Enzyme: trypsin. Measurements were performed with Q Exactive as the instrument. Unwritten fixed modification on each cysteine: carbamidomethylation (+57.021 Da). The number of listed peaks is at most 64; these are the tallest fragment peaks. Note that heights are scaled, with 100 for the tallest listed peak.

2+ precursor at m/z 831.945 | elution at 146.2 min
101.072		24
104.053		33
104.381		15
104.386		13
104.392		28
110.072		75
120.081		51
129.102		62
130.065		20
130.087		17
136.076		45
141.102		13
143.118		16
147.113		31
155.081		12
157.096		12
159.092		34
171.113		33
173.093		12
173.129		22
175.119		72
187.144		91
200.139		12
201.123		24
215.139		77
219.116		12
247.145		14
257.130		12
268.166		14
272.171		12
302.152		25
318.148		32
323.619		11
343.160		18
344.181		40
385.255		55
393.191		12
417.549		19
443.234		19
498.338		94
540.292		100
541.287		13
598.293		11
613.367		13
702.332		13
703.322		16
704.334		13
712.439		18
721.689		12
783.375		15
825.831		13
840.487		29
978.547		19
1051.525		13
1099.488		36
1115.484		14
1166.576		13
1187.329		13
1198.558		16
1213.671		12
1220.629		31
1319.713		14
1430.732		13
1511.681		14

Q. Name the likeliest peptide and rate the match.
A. TLEVGDAHQVDIPLR
Certainty: very strong

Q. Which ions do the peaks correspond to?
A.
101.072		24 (imm. Q)
104.053		33 (unassigned)
104.381		15 (unassigned)
104.386		13 (unassigned)
104.392		28 (unassigned)
110.072		75 (imm. H)
120.081		51 (unassigned)
129.102		62 (unassigned)
130.065		20 (unassigned)
130.087		17 (unassigned)
136.076		45 (unassigned)
141.102		13 (unassigned)
143.118		16 (unassigned)
147.113		31 (unassigned)
155.081		12 (unassigned)
157.096		12 (unassigned)
159.092		34 (unassigned)
171.113		33 (unassigned)
173.093		12 (unassigned)
173.129		22 (unassigned)
175.119		72 (y1)
187.144		91 (a2)
200.139		12 (unassigned)
201.123		24 (unassigned)
215.139		77 (b2)
219.116		12 (unassigned)
247.145		14 (unassigned)
257.130		12 (unassigned)
268.166		14 (unassigned)
272.171		12 (unassigned)
302.152		25 (unassigned)
318.148		32 (unassigned)
323.619		11 (unassigned)
343.160		18 (internal QVD)
344.181		40 (b3)
385.255		55 (y3)
393.191		12 (unassigned)
417.549		19 (unassigned)
443.234		19 (unassigned)
498.338		94 (y4)
540.292		100 (unassigned)
541.287		13 (unassigned)
598.293		11 (unassigned)
613.367		13 (y5)
702.332		13 (unassigned)
703.322		16 (unassigned)
704.334		13 (unassigned)
712.439		18 (y6)
721.689		12 (unassigned)
783.375		15 (unassigned)
825.831		13 (unassigned)
840.487		29 (y7)
978.547		19 (unassigned)
1051.525		13 (unassigned)
1099.488		36 (unassigned)
1115.484		14 (unassigned)
1166.576		13 (unassigned)
1187.329		13 (unassigned)
1198.558		16 (unassigned)
1213.671		12 (unassigned)
1220.629		31 (y11)
1319.713		14 (y12)
1430.732		13 (y13-H2O)
1511.681		14 (unassigned)
Looks chimeric with: VAM[Oxidation]VFGQMNEPPGNR [z=2] - b2 171.113, b3 318.148, y4 443.234, y5 540.292, y7 783.375, y10 1099.488